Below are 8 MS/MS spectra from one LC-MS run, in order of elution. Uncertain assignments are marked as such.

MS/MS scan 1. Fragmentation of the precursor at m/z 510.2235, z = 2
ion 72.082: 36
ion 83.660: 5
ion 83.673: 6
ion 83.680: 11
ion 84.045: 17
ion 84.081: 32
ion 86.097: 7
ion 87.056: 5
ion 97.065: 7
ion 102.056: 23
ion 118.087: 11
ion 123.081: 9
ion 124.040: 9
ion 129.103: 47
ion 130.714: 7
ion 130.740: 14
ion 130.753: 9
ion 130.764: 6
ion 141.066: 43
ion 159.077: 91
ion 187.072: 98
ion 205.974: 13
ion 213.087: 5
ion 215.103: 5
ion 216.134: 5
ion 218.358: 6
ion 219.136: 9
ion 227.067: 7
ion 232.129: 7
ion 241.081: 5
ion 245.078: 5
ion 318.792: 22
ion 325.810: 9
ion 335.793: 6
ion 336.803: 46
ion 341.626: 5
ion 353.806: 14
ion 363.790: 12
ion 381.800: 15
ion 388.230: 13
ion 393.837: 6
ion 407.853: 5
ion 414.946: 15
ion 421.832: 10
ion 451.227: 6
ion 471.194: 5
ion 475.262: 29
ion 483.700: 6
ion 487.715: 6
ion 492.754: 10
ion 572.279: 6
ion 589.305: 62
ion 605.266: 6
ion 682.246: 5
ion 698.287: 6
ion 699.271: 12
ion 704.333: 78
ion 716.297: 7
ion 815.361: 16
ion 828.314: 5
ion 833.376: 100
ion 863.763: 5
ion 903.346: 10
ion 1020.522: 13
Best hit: GEEDNSRNV
Assignment confidence: 0.99
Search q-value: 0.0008; Species: Homo sapiens
What each peak is:
ion 72.082: 36 [imm. V]
ion 83.660: 5 [?]
ion 83.673: 6 [?]
ion 83.680: 11 [?]
ion 84.045: 17 [imm. E-H2O]
ion 84.081: 32 [?]
ion 86.097: 7 [?]
ion 87.056: 5 [imm. N]
ion 97.065: 7 [?]
ion 102.056: 23 [imm. E]
ion 118.087: 11 [y1+]
ion 123.081: 9 [?]
ion 124.040: 9 [?]
ion 129.103: 47 [?]
ion 130.714: 7 [?]
ion 130.740: 14 [?]
ion 130.753: 9 [?]
ion 130.764: 6 [?]
ion 141.066: 43 [?]
ion 159.077: 91 [a2+]
ion 187.072: 98 [b2+]
ion 205.974: 13 [?]
ion 213.087: 5 [?]
ion 215.103: 5 [y2-NH3+]
ion 216.134: 5 [?]
ion 218.358: 6 [?]
ion 219.136: 9 [?]
ion 227.067: 7 [internal ED-H2O]
ion 232.129: 7 [y2+]
ion 241.081: 5 [?]
ion 245.078: 5 [internal ED]
ion 318.792: 22 [?]
ion 325.810: 9 [?]
ion 335.793: 6 [?]
ion 336.803: 46 [?]
ion 341.626: 5 [?]
ion 353.806: 14 [?]
ion 363.790: 12 [?]
ion 381.800: 15 [?]
ion 388.230: 13 [y3+]
ion 393.837: 6 [?]
ion 407.853: 5 [?]
ion 414.946: 15 [?]
ion 421.832: 10 [?]
ion 451.227: 6 [?]
ion 471.194: 5 [?]
ion 475.262: 29 [y4+]
ion 483.700: 6 [?]
ion 487.715: 6 [?]
ion 492.754: 10 [?]
ion 572.279: 6 [y5-NH3+]
ion 589.305: 62 [y5+]
ion 605.266: 6 [?]
ion 682.246: 5 [?]
ion 698.287: 6 [?]
ion 699.271: 12 [?]
ion 704.333: 78 [y6+]
ion 716.297: 7 [?]
ion 815.361: 16 [y7-H2O+]
ion 828.314: 5 [?]
ion 833.376: 100 [y7+]
ion 863.763: 5 [?]
ion 903.346: 10 [?]
ion 1020.522: 13 [?]

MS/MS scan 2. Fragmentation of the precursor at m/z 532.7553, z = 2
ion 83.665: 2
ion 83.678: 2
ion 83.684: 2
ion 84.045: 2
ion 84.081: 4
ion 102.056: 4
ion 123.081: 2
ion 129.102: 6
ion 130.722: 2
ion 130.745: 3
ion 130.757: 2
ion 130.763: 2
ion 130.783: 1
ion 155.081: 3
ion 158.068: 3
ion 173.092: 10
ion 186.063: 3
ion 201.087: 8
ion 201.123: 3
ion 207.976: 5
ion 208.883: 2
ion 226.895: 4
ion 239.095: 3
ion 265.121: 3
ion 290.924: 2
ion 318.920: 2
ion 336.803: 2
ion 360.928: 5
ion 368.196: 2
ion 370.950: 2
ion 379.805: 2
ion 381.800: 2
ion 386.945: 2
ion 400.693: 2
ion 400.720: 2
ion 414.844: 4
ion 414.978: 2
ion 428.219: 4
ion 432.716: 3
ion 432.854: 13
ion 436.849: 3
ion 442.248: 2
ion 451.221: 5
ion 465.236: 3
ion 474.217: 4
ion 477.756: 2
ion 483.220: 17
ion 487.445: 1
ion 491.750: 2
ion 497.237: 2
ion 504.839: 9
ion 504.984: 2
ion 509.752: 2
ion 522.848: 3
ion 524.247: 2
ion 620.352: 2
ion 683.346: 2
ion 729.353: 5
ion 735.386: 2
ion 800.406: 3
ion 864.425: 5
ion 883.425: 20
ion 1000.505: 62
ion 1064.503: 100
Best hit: AEEDRKAM[+15.9949]V
Assignment confidence: 0.90
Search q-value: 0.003; Species: Homo sapiens
What each peak is:
ion 83.665: 2 [?]
ion 83.678: 2 [?]
ion 83.684: 2 [?]
ion 84.045: 2 [imm. E-H2O]
ion 84.081: 4 [imm. K-NH3]
ion 102.056: 4 [imm. E]
ion 123.081: 2 [?]
ion 129.102: 6 [?]
ion 130.722: 2 [?]
ion 130.745: 3 [?]
ion 130.757: 2 [?]
ion 130.763: 2 [?]
ion 130.783: 1 [?]
ion 155.081: 3 [?]
ion 158.068: 3 [?]
ion 173.092: 10 [a2+]
ion 186.063: 3 [?]
ion 201.087: 8 [b2+]
ion 201.123: 3 [y2-CH4SO+]
ion 207.976: 5 [?]
ion 208.883: 2 [?]
ion 226.895: 4 [?]
ion 239.095: 3 [?]
ion 265.121: 3 [y2+]
ion 290.924: 2 [?]
ion 318.920: 2 [?]
ion 336.803: 2 [?]
ion 360.928: 5 [?]
ion 368.196: 2 [y6++]
ion 370.950: 2 [?]
ion 379.805: 2 [?]
ion 381.800: 2 [?]
ion 386.945: 2 [?]
ion 400.693: 2 [?]
ion 400.720: 2 [y7-CH4SO++]
ion 414.844: 4 [?]
ion 414.978: 2 [?]
ion 428.219: 4 [?]
ion 432.716: 3 [y7++]
ion 432.854: 13 [?]
ion 436.849: 3 [?]
ion 442.248: 2 [?]
ion 451.221: 5 [?]
ion 465.236: 3 [y8-CH4SO++]
ion 474.217: 4 [b8++]
ion 477.756: 2 [?]
ion 483.220: 17 [?]
ion 487.445: 1 [?]
ion 491.750: 2 [?]
ion 497.237: 2 [y8++]
ion 504.839: 9 [?]
ion 504.984: 2 [?]
ion 509.752: 2 [?]
ion 522.848: 3 [?]
ion 524.247: 2 [prec-NH3++]
ion 620.352: 2 [y5+]
ion 683.346: 2 [?]
ion 729.353: 5 [b6+]
ion 735.386: 2 [y6+]
ion 800.406: 3 [?]
ion 864.425: 5 [y7+]
ion 883.425: 20 [b8-CH4SO+]
ion 1000.505: 62 [?]
ion 1064.503: 100 [prec+]

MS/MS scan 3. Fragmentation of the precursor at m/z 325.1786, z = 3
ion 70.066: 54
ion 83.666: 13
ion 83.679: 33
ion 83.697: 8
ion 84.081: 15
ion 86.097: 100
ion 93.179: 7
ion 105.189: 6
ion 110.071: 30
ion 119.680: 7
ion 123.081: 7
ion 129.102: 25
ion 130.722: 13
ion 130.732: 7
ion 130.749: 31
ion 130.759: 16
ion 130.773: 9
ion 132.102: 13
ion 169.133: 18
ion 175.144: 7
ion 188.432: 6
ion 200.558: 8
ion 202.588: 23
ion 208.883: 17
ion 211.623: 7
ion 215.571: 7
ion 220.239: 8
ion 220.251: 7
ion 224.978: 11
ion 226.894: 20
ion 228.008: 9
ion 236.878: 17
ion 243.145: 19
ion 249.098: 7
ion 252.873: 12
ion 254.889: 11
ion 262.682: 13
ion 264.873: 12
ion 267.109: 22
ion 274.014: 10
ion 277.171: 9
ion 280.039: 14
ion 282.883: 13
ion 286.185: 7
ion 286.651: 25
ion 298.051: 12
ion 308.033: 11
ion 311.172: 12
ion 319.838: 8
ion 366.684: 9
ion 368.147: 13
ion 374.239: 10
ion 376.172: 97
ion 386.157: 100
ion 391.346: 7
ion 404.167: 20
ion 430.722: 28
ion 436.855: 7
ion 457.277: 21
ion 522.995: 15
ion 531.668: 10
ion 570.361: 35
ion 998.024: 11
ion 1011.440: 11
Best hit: HEHPVNKI
Assignment confidence: 0.80
What each peak is:
ion 70.066: 54 [imm. P]
ion 83.666: 13 [?]
ion 83.679: 33 [?]
ion 83.697: 8 [?]
ion 84.081: 15 [imm. K-NH3]
ion 86.097: 100 [imm. L/I]
ion 93.179: 7 [?]
ion 105.189: 6 [?]
ion 110.071: 30 [imm. H]
ion 119.680: 7 [?]
ion 123.081: 7 [?]
ion 129.102: 25 [?]
ion 130.722: 13 [?]
ion 130.732: 7 [?]
ion 130.749: 31 [?]
ion 130.759: 16 [?]
ion 130.773: 9 [?]
ion 132.102: 13 [y1+]
ion 169.133: 18 [?]
ion 175.144: 7 [?]
ion 188.432: 6 [?]
ion 200.558: 8 [?]
ion 202.588: 23 [b3++]
ion 208.883: 17 [?]
ion 211.623: 7 [?]
ion 215.571: 7 [?]
ion 220.239: 8 [?]
ion 220.251: 7 [?]
ion 224.978: 11 [?]
ion 226.894: 20 [?]
ion 228.008: 9 [?]
ion 236.878: 17 [?]
ion 243.145: 19 [internal NK]
ion 249.098: 7 [b2-H2O+]
ion 252.873: 12 [?]
ion 254.889: 11 [?]
ion 262.682: 13 [?]
ion 264.873: 12 [?]
ion 267.109: 22 [b2+]
ion 274.014: 10 [?]
ion 277.171: 9 [y5-NH3++]
ion 280.039: 14 [?]
ion 282.883: 13 [?]
ion 286.185: 7 [?]
ion 286.651: 25 [?]
ion 298.051: 12 [?]
ion 308.033: 11 [?]
ion 311.172: 12 [internal PVN]
ion 319.838: 8 [?]
ion 366.684: 9 [?]
ion 368.147: 13 [?]
ion 374.239: 10 [y3+]
ion 376.172: 97 [a3+]
ion 386.157: 100 [b3-H2O+]
ion 391.346: 7 [?]
ion 404.167: 20 [b3+]
ion 430.722: 28 [?]
ion 436.855: 7 [?]
ion 457.277: 21 [?]
ion 522.995: 15 [?]
ion 531.668: 10 [?]
ion 570.361: 35 [y5+]
ion 998.024: 11 [?]
ion 1011.440: 11 [?]

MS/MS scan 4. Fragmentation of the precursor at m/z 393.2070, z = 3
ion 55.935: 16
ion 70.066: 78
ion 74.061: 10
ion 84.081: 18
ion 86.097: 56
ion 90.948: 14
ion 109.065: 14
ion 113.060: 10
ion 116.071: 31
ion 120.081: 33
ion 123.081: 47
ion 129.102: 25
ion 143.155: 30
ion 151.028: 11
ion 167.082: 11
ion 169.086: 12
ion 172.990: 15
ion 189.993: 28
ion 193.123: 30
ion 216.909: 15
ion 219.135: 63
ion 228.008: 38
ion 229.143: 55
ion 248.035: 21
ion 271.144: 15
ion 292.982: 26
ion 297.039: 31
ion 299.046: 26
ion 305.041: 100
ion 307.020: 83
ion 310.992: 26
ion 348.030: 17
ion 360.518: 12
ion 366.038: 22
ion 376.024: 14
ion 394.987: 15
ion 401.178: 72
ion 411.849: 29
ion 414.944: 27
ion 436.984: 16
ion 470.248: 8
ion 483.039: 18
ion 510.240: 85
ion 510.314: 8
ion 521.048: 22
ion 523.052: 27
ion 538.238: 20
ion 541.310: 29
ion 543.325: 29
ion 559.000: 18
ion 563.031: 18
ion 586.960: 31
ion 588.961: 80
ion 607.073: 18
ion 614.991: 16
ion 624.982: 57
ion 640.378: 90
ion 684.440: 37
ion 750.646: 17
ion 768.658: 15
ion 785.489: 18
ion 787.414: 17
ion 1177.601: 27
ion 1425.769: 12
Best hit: REDHPARPTV
Assignment confidence: 0.90
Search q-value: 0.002; Species: Homo sapiens
What each peak is:
ion 55.935: 16 [?]
ion 70.066: 78 [imm. P]
ion 74.061: 10 [imm. T]
ion 84.081: 18 [?]
ion 86.097: 56 [?]
ion 90.948: 14 [?]
ion 109.065: 14 [?]
ion 113.060: 10 [?]
ion 116.071: 31 [?]
ion 120.081: 33 [?]
ion 123.081: 47 [?]
ion 129.102: 25 [?]
ion 143.155: 30 [?]
ion 151.028: 11 [?]
ion 167.082: 11 [?]
ion 169.086: 12 [?]
ion 172.990: 15 [?]
ion 189.993: 28 [?]
ion 193.123: 30 [?]
ion 216.909: 15 [?]
ion 219.135: 63 [y2+]
ion 228.008: 38 [?]
ion 229.143: 55 [?]
ion 248.035: 21 [?]
ion 271.144: 15 [?]
ion 292.982: 26 [?]
ion 297.039: 31 [?]
ion 299.046: 26 [?]
ion 305.041: 100 [?]
ion 307.020: 83 [?]
ion 310.992: 26 [?]
ion 348.030: 17 [?]
ion 360.518: 12 [?]
ion 366.038: 22 [?]
ion 376.024: 14 [?]
ion 394.987: 15 [?]
ion 401.178: 72 [b3+]
ion 411.849: 29 [?]
ion 414.944: 27 [?]
ion 436.984: 16 [?]
ion 470.248: 8 [?]
ion 483.039: 18 [?]
ion 510.240: 85 [a4+]
ion 510.314: 8 [?]
ion 521.048: 22 [?]
ion 523.052: 27 [?]
ion 538.238: 20 [b4+]
ion 541.310: 29 [?]
ion 543.325: 29 [y5+]
ion 559.000: 18 [?]
ion 563.031: 18 [?]
ion 586.960: 31 [?]
ion 588.961: 80 [?]
ion 607.073: 18 [?]
ion 614.991: 16 [?]
ion 624.982: 57 [?]
ion 640.378: 90 [y6+]
ion 684.440: 37 [?]
ion 750.646: 17 [?]
ion 768.658: 15 [?]
ion 785.489: 18 [?]
ion 787.414: 17 [?]
ion 1177.601: 27 [prec+]
ion 1425.769: 12 [?]

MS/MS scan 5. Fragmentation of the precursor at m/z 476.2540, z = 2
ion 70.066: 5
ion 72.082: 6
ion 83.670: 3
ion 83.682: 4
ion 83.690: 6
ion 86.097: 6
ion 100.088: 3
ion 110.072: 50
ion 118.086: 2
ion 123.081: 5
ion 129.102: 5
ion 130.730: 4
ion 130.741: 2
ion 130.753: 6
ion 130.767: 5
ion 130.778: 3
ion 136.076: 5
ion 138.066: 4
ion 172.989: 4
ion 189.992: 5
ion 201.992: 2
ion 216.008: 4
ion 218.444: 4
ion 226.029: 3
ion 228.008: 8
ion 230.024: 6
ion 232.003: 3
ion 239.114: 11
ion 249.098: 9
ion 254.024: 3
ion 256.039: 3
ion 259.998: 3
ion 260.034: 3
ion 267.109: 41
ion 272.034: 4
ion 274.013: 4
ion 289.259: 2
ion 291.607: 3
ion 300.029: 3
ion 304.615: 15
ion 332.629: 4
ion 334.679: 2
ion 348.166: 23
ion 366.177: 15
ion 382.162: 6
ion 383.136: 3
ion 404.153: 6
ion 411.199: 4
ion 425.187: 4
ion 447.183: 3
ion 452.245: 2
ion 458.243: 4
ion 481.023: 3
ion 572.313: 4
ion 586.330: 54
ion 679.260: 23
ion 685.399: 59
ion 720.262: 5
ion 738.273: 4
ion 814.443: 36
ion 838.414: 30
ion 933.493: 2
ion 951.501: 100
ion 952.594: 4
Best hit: HEVPSRNI
Assignment confidence: 0.90
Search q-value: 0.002; Species: Homo sapiens
What each peak is:
ion 70.066: 5 [imm. P]
ion 72.082: 6 [imm. V]
ion 83.670: 3 [?]
ion 83.682: 4 [?]
ion 83.690: 6 [?]
ion 86.097: 6 [imm. L/I]
ion 100.088: 3 [?]
ion 110.072: 50 [imm. H]
ion 118.086: 2 [?]
ion 123.081: 5 [?]
ion 129.102: 5 [?]
ion 130.730: 4 [?]
ion 130.741: 2 [?]
ion 130.753: 6 [?]
ion 130.767: 5 [?]
ion 130.778: 3 [?]
ion 136.076: 5 [?]
ion 138.066: 4 [?]
ion 172.989: 4 [?]
ion 189.992: 5 [?]
ion 201.992: 2 [?]
ion 216.008: 4 [?]
ion 218.444: 4 [?]
ion 226.029: 3 [?]
ion 228.008: 8 [?]
ion 230.024: 6 [?]
ion 232.003: 3 [?]
ion 239.114: 11 [a2+]
ion 249.098: 9 [b2-H2O+]
ion 254.024: 3 [?]
ion 256.039: 3 [?]
ion 259.998: 3 [?]
ion 260.034: 3 [?]
ion 267.109: 41 [b2+]
ion 272.034: 4 [?]
ion 274.013: 4 [?]
ion 289.259: 2 [?]
ion 291.607: 3 [?]
ion 300.029: 3 [?]
ion 304.615: 15 [?]
ion 332.629: 4 [?]
ion 334.679: 2 [?]
ion 348.166: 23 [b3-H2O+]
ion 366.177: 15 [b3+]
ion 382.162: 6 [?]
ion 383.136: 3 [?]
ion 404.153: 6 [?]
ion 411.199: 4 [?]
ion 425.187: 4 [?]
ion 447.183: 3 [?]
ion 452.245: 2 [?]
ion 458.243: 4 [?]
ion 481.023: 3 [?]
ion 572.313: 4 [?]
ion 586.330: 54 [y5+]
ion 679.260: 23 [?]
ion 685.399: 59 [y6+]
ion 720.262: 5 [?]
ion 738.273: 4 [?]
ion 814.443: 36 [y7+]
ion 838.414: 30 [?]
ion 933.493: 2 [?]
ion 951.501: 100 [prec+]
ion 952.594: 4 [?]

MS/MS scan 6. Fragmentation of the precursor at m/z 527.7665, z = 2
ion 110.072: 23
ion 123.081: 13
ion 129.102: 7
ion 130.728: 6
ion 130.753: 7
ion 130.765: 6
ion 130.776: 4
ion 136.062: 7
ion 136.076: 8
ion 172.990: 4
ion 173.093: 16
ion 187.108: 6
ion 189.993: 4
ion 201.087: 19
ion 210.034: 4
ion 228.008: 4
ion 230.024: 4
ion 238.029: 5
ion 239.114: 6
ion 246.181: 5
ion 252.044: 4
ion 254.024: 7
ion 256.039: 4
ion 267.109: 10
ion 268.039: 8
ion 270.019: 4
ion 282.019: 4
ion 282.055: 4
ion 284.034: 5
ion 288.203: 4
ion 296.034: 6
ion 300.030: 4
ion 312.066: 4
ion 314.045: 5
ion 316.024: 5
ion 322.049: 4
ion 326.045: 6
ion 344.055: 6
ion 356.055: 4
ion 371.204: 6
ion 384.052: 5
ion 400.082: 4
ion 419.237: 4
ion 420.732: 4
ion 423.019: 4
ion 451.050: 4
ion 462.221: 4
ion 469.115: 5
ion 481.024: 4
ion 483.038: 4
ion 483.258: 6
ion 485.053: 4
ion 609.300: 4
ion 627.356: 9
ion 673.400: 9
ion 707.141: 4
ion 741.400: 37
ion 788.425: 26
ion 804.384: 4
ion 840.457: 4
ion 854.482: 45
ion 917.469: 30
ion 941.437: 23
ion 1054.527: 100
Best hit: HEDSQVARI
Assignment confidence: 0.99
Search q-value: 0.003; Species: Homo sapiens
What each peak is:
ion 110.072: 23 [imm. H]
ion 123.081: 13 [?]
ion 129.102: 7 [?]
ion 130.728: 6 [?]
ion 130.753: 7 [?]
ion 130.765: 6 [?]
ion 130.776: 4 [?]
ion 136.062: 7 [?]
ion 136.076: 8 [?]
ion 172.990: 4 [?]
ion 173.093: 16 [?]
ion 187.108: 6 [?]
ion 189.993: 4 [?]
ion 201.087: 19 [?]
ion 210.034: 4 [?]
ion 228.008: 4 [?]
ion 230.024: 4 [?]
ion 238.029: 5 [?]
ion 239.114: 6 [a2+]
ion 246.181: 5 [?]
ion 252.044: 4 [?]
ion 254.024: 7 [?]
ion 256.039: 4 [?]
ion 267.109: 10 [b2+]
ion 268.039: 8 [?]
ion 270.019: 4 [?]
ion 282.019: 4 [?]
ion 282.055: 4 [?]
ion 284.034: 5 [?]
ion 288.203: 4 [y2+]
ion 296.034: 6 [?]
ion 300.030: 4 [?]
ion 312.066: 4 [?]
ion 314.045: 5 [?]
ion 316.024: 5 [?]
ion 322.049: 4 [?]
ion 326.045: 6 [?]
ion 344.055: 6 [?]
ion 356.055: 4 [?]
ion 371.204: 6 [?]
ion 384.052: 5 [?]
ion 400.082: 4 [?]
ion 419.237: 4 [?]
ion 420.732: 4 [?]
ion 423.019: 4 [?]
ion 451.050: 4 [?]
ion 462.221: 4 [b8++]
ion 469.115: 5 [?]
ion 481.024: 4 [?]
ion 483.038: 4 [?]
ion 483.258: 6 [?]
ion 485.053: 4 [?]
ion 609.300: 4 [?]
ion 627.356: 9 [?]
ion 673.400: 9 [y6+]
ion 707.141: 4 [?]
ion 741.400: 37 [?]
ion 788.425: 26 [y7+]
ion 804.384: 4 [?]
ion 840.457: 4 [?]
ion 854.482: 45 [?]
ion 917.469: 30 [y8+]
ion 941.437: 23 [?]
ion 1054.527: 100 [prec+]

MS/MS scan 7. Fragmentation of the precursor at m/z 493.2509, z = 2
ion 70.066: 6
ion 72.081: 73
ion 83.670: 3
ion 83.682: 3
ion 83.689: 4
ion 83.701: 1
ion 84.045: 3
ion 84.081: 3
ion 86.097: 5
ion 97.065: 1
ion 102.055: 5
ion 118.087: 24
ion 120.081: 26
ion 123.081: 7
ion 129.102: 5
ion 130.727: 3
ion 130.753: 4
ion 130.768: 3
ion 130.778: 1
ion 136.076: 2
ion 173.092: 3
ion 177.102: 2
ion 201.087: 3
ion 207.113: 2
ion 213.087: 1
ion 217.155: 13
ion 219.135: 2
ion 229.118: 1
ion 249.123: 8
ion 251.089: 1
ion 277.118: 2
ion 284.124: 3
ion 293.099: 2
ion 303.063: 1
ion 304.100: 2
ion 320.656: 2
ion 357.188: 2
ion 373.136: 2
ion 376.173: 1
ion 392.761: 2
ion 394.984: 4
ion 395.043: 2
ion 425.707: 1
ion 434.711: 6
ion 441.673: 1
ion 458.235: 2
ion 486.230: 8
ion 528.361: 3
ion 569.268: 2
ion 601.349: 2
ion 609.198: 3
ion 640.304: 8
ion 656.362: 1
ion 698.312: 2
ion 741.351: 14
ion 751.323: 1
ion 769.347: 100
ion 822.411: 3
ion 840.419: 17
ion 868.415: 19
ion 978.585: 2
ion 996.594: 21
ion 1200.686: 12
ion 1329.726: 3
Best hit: AEREPGEVV
Assignment confidence: 0.99
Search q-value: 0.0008; Species: Homo sapiens
What each peak is:
ion 70.066: 6 [imm. P]
ion 72.081: 73 [imm. V]
ion 83.670: 3 [?]
ion 83.682: 3 [?]
ion 83.689: 4 [?]
ion 83.701: 1 [?]
ion 84.045: 3 [imm. E-H2O]
ion 84.081: 3 [?]
ion 86.097: 5 [?]
ion 97.065: 1 [?]
ion 102.055: 5 [imm. E]
ion 118.087: 24 [y1+]
ion 120.081: 26 [?]
ion 123.081: 7 [?]
ion 129.102: 5 [?]
ion 130.727: 3 [?]
ion 130.753: 4 [?]
ion 130.768: 3 [?]
ion 130.778: 1 [?]
ion 136.076: 2 [?]
ion 173.092: 3 [a2+]
ion 177.102: 2 [?]
ion 201.087: 3 [b2+]
ion 207.113: 2 [?]
ion 213.087: 1 [?]
ion 217.155: 13 [y2+]
ion 219.135: 2 [?]
ion 229.118: 1 [internal EV]
ion 249.123: 8 [?]
ion 251.089: 1 [?]
ion 277.118: 2 [?]
ion 284.124: 3 [internal EPG]
ion 293.099: 2 [?]
ion 303.063: 1 [?]
ion 304.100: 2 [?]
ion 320.656: 2 [b6++]
ion 357.188: 2 [b3+]
ion 373.136: 2 [?]
ion 376.173: 1 [b7-H2O++]
ion 392.761: 2 [?]
ion 394.984: 4 [?]
ion 395.043: 2 [?]
ion 425.707: 1 [b8-H2O++]
ion 434.711: 6 [b8++]
ion 441.673: 1 [?]
ion 458.235: 2 [a4+]
ion 486.230: 8 [b4+]
ion 528.361: 3 [?]
ion 569.268: 2 [?]
ion 601.349: 2 [?]
ion 609.198: 3 [?]
ion 640.304: 8 [b6+]
ion 656.362: 1 [?]
ion 698.312: 2 [?]
ion 741.351: 14 [a7+]
ion 751.323: 1 [?]
ion 769.347: 100 [b7+]
ion 822.411: 3 [?]
ion 840.419: 17 [a8+]
ion 868.415: 19 [b8+]
ion 978.585: 2 [?]
ion 996.594: 21 [?]
ion 1200.686: 12 [?]
ion 1329.726: 3 [?]

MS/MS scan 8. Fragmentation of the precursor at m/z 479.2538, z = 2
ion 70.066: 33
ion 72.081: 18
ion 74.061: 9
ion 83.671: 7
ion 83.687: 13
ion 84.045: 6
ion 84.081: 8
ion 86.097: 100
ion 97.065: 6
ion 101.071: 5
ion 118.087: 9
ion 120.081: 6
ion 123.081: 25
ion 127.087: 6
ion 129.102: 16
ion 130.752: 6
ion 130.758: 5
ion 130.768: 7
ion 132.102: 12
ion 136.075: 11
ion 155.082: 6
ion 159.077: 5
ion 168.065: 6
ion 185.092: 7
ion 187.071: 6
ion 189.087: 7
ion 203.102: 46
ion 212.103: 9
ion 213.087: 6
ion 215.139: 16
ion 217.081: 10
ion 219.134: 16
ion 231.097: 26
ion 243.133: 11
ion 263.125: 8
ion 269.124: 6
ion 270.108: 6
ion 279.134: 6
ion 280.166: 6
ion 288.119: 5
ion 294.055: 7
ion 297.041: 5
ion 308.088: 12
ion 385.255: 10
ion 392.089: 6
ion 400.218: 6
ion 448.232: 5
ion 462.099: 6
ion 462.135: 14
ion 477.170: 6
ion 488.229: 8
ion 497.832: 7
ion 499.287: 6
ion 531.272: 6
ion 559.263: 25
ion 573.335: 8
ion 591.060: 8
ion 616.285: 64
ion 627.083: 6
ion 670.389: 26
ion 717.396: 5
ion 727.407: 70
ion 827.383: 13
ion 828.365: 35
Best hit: TEGPSTPRL
Assignment confidence: 0.99
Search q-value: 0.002; Species: Homo sapiens
What each peak is:
ion 70.066: 33 [imm. P]
ion 72.081: 18 [?]
ion 74.061: 9 [a1+]
ion 83.671: 7 [?]
ion 83.687: 13 [?]
ion 84.045: 6 [imm. E-H2O]
ion 84.081: 8 [?]
ion 86.097: 100 [imm. L/I]
ion 97.065: 6 [?]
ion 101.071: 5 [?]
ion 118.087: 9 [?]
ion 120.081: 6 [?]
ion 123.081: 25 [?]
ion 127.087: 6 [internal GP-CO]
ion 129.102: 16 [?]
ion 130.752: 6 [?]
ion 130.758: 5 [?]
ion 130.768: 7 [?]
ion 132.102: 12 [y1+]
ion 136.075: 11 [?]
ion 155.082: 6 [internal GP]
ion 159.077: 5 [internal EG-CO]
ion 168.065: 6 [?]
ion 185.092: 7 [internal PS]
ion 187.071: 6 [internal EG]
ion 189.087: 7 [internal ST]
ion 203.102: 46 [a2+]
ion 212.103: 9 [?]
ion 213.087: 6 [b2-H2O+]
ion 215.139: 16 [?]
ion 217.081: 10 [?]
ion 219.134: 16 [?]
ion 231.097: 26 [b2+]
ion 243.133: 11 [?]
ion 263.125: 8 [?]
ion 269.124: 6 [?]
ion 270.108: 6 [b3-H2O+]
ion 279.134: 6 [?]
ion 280.166: 6 [?]
ion 288.119: 5 [b3+]
ion 294.055: 7 [?]
ion 297.041: 5 [?]
ion 308.088: 12 [?]
ion 385.255: 10 [y3+]
ion 392.089: 6 [?]
ion 400.218: 6 [?]
ion 448.232: 5 [?]
ion 462.099: 6 [?]
ion 462.135: 14 [?]
ion 477.170: 6 [?]
ion 488.229: 8 [?]
ion 497.832: 7 [?]
ion 499.287: 6 [?]
ion 531.272: 6 [?]
ion 559.263: 25 [?]
ion 573.335: 8 [y5+]
ion 591.060: 8 [?]
ion 616.285: 64 [?]
ion 627.083: 6 [?]
ion 670.389: 26 [y6+]
ion 717.396: 5 [?]
ion 727.407: 70 [y7+]
ion 827.383: 13 [?]
ion 828.365: 35 [?]

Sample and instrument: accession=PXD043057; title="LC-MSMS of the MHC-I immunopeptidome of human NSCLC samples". Material from Homo sapiens was analysed. Recorded for this sample: material: lung tumor tissue; clinical group: non-small cell lung carcinoma; extract: MHC class I immunoprecipitation (W6/32), eluted peptides. The spectra come from peptides that were not subjected to protease digestion. The mass spectrometer used for acquisition was orbitrap.